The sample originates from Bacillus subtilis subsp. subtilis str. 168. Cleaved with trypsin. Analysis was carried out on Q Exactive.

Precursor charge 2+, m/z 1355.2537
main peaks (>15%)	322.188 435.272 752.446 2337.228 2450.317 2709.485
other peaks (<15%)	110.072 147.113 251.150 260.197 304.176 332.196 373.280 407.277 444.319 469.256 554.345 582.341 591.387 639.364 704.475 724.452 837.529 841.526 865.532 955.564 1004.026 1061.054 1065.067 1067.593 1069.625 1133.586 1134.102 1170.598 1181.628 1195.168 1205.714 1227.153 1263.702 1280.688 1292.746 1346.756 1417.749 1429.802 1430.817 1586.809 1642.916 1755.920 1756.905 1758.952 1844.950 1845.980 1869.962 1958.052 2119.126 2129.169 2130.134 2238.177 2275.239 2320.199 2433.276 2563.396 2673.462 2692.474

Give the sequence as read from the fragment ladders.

Precursor (2+) at m/z 1355.2537: neutral mass 2708.493 Da.

Reading the y ions from the C-terminus, with water plus a proton (19.018) as the start:
y1 147.113: +128.095 = K
y2 260.197: +113.084 = L/I
y3 373.280: +113.083 = L/I
y4 444.319: +71.039 = A
y5 591.387: +147.068 = F
y6 704.475: +113.088 = L/I
y7 841.526: +137.051 = H
y8 955.564: +114.038 = N
y10 1205.714: +250.150 = maybe H + L/I; order not shown
y11 1292.746: +87.032 = S
y12 1429.802: +137.056 = H
y ion 1642.916: +213.114 = maybe G + R, or N + V; order not shown
y ion 1958.052: +315.136 = maybe E + W; order not shown
y ion 2275.239: +317.187 = residues not identified by this step
From the last y ion up to MH+: 434.26 = residues not identified by this step

b ladder from the N-terminus, baseline proton = 1.007:
b ion 322.188: +321.181 = residues not identified by this step
b ion 435.272: +113.084 = L/I
b ion 582.341: +147.069 = F
b ion 639.364: +57.023 = G
b ion 752.446: +113.082 = L/I
b ion 865.532: +113.086 = L/I
b ion 1067.593: +202.061 = maybe A + M, or C + V, or D + S; order not shown
b ion 1181.628: +114.035 = possibly N, or G + G
b ion 1280.688: +99.060 = V
b ion 1417.749: +137.061 = H
b ion 2119.126: +701.377 = residues not identified by this step
b ion 2337.228: +218.102 = maybe A + F; order not shown
b ion 2450.317: +113.089 = L/I
b ion 2563.396: +113.079 = L/I
The gap from the last b ion to the whole peptide (MH+, less water) is 128.09, which corresponds to K

Sequence with mass gaps: [gap 321.181]LFGLL[gap 202.061][gap 114.035]VHS[gap 250.150]NHLFALLK. Each L may be isoleucine.

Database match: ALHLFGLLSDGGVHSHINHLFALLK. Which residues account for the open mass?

321.181: ALH, 321.180 by calculation
202.061: SD, 202.059 by calculation
114.035: GG, 114.043 by calculation
250.150: HI, 250.143 by calculation
Peptide mass: 2708.491 Da (calculated).

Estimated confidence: firm
Matched peaks:
110.07	immonium H
147.11	y1
251.15	LH internal
260.20	y2
304.18	b3-H2O
322.19	b3
332.20	LFA internal
373.28	y3
407.28	a4
435.27	b4
444.32	y4
469.26	HLFA internal
554.35	a5
582.34	b5
591.39	y5
639.36	b6
704.48	y6
724.45	a7
752.45	b7
841.53	y7
865.53	b8
955.56	y8
1067.59	b10
1133.59	b21(2+)
1181.63	b12
1205.71	y10
1280.69	b13
1292.75	y11
1346.76	precursor-NH3(2+)
1417.75	b14
1429.80	y12
1430.82	y12 iso1
1642.92	y15
1958.05	y18
2119.13	b20
2275.24	y21
2320.20	b22-NH3
2337.23	b22
2433.28	b23-NH3
2450.32	b23
2563.40	b24
2709.49	precursor